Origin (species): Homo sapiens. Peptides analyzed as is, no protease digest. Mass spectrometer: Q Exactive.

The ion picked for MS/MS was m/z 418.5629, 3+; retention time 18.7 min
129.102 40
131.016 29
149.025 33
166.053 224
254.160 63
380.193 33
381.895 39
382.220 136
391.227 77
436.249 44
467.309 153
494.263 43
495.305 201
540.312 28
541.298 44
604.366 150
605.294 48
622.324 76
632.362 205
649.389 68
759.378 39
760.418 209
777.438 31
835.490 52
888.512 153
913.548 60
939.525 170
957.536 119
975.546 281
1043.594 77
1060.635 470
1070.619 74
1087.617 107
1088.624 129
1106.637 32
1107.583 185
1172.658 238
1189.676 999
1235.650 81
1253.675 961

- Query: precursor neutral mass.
  Neutral mass: 1252.667 Da; formula: (m/z − 1.00728) × 3.

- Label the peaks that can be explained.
  y1 +M[+15.9949] 166.053, y4 +KSI 494.263, y5 +Q 622.324, y6 +H 759.378, y6^2+ 380.193, b2 +RP 254.160, b3 +Q 382.220, b4 +L 495.305, b5 +H 632.362, b6 +Q 760.418, b7 +K 888.512, b8 +S 975.546, b9 +I 1088.624, y5-NH3 605.294, b7-NH3^2+ 436.249, b8-H2O 957.536, b9-H2O 1070.619, a4 467.309, a5 604.366, a9 1060.635, prec 1253.675

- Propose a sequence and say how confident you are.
  1) RPQLHQKSIM[+15.9949], probability 99%

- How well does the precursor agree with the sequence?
  The expected m/z is 418.5643, making the error -3.3 ppm.

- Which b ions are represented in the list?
  b2, b3, b4, b5, b6, b7, b8 and b9.

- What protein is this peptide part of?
  Putative RNA polymerase II subunit B1 CTD phosphatase RPAP2 (RPAP2, Q8IXW5), residues 239 to 248.

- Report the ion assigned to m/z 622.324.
  m/z 622.324 is identified as y5, representing the last 5 residues (QKSIM), charge 1+.